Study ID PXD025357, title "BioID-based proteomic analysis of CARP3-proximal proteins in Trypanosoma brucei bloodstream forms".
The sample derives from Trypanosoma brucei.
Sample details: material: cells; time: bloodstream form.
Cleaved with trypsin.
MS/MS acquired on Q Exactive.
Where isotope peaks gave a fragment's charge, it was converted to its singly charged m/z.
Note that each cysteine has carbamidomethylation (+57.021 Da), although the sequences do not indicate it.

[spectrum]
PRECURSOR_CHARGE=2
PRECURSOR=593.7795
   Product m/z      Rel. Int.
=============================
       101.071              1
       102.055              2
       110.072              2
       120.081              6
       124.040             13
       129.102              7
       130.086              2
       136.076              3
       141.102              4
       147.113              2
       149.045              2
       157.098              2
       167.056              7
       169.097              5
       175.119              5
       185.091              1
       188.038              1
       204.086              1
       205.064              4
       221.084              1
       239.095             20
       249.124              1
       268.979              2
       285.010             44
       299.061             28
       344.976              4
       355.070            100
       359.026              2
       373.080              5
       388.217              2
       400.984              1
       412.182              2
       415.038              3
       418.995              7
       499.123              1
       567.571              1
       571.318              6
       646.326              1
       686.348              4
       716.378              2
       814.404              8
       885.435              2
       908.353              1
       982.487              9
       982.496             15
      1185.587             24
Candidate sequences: {"GM[+15.9949]PAGAN[+0.9840]GGPGGVK": "fairly confident"}
Modified residues: oxidation on M2 and deamidation on N7; Calculated monoisotopic mass: 1185.5448 Da; Precursor mass error: -0.3 ppm; Share of listed intensity explained: 14%; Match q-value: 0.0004
Interpreted peaks:
129.102 → y1-H2O
130.086 → y1-NH3
147.113 → y1
205.064 → b2
571.318 → y7
686.348 → y8
814.404 → y10
885.435 → y11
982.496 → y12